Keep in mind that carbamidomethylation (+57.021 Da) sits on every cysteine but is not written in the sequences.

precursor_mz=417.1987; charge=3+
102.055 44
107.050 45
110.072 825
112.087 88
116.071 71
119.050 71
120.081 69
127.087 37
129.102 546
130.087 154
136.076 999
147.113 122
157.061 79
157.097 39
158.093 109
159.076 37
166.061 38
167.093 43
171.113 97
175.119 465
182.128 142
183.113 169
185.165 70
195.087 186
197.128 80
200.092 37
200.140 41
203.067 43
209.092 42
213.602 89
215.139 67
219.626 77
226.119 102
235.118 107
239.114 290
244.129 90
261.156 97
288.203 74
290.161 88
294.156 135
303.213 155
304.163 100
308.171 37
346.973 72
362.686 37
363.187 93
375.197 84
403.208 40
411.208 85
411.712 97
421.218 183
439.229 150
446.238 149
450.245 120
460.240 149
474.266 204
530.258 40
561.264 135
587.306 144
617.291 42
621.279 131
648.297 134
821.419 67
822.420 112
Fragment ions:
147.113  y1
261.156  y2
375.197  y3
446.238  y4
561.264  y5
648.297  y6
239.114  b2
439.229  b4
129.102  y1-H2O
130.087  y1-NH3
244.129  y2-NH3
421.218  b4-H2O
110.072  H immonium
136.076  Y immonium
Call: HTLSYSDANNK - 99%
Molecular formula: C52H80N16O20
Monoisotopic mass: 1248.5735 Da
Precursor error: +0.6 ppm
Matched intensity: 46%
Bonds covered: 8 of 10
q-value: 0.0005
Taxon: Dreissena polymorpha

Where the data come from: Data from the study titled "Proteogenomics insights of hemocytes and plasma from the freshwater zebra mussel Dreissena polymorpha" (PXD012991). The specimen is from Dreissena polymorpha. Proteins run briefly into SDS-PAGE, excised as a single band, trypsin digested; peptides analysed by LC-MS/MS on a Q Exactive HF. Cleavage enzyme: trypsin.